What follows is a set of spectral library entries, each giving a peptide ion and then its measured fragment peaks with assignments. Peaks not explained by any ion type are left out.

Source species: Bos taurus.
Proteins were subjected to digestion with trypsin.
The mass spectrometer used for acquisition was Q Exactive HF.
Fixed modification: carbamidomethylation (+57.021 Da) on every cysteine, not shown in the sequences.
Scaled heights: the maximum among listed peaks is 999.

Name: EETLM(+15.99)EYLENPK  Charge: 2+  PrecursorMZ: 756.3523
147.116 414 y1
241.083 615 b2-H2O
259.095 664 b2
341.183 362 y3-NH3
342.131 999 b3-H2O
358.210 679 y3
360.142 390 b3
440.152 265 M(+15.99)EY internal
455.216 564 b4-H2O
487.254 487 y4
600.338 522 y5
602.250 231 b5-H2O
763.401 479 y6
892.445 490 y7
975.482 325 y8-CH4SO
1039.479 251 y8
Conf.: 99%